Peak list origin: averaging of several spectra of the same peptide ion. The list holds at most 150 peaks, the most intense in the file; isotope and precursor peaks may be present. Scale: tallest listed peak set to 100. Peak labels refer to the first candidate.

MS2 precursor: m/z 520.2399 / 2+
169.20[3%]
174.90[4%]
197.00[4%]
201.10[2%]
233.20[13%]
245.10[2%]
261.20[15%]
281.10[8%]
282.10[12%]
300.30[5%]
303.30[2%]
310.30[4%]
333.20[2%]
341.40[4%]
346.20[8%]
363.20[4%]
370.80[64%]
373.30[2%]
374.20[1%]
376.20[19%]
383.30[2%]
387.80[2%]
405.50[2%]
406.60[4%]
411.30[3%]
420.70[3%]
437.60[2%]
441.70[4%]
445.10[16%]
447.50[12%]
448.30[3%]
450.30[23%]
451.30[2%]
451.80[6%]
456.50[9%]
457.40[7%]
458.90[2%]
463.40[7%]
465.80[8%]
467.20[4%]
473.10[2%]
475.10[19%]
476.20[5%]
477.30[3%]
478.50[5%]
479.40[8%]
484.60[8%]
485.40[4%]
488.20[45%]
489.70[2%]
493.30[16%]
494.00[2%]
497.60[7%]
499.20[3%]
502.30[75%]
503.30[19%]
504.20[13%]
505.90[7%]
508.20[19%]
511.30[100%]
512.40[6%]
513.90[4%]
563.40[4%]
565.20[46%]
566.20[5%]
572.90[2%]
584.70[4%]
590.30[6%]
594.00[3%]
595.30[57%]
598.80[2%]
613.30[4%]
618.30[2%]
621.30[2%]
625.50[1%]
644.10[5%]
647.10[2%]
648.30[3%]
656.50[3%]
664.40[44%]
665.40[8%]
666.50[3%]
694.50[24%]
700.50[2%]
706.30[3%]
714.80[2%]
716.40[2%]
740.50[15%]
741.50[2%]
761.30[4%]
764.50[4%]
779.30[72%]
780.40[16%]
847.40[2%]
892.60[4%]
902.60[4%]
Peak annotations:
y3 363.20
y4 450.30
y5 565.20
y6 664.40
y7 779.30
b2 261.20
b3 376.20
b5 590.30
b7 764.50
y3-NH3 346.20
b8-H2O 847.40
a2 233.20
p-H2O²⁺ 511.30
y4+i 451.30
y5+i 566.20
y6+i 665.40
y7+i 780.40
Top hit: M[Oxidation]LDVDSSTR (0.99)
PTMs: oxidation on M1
Formula: C40H70N12O18S
Explained intensity: 38%
From protein: Mitosis inducer protein kinase cdr2 (cdr2, P87050)
Residues: 242-250
Order taken from the database: M1-L2, T8-R9

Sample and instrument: The biological source of the sample is Schizosaccharomyces pombe. The technique used to fragment the peptides was CID. Fragment masses are of low resolution, good to about 0.5 m/z.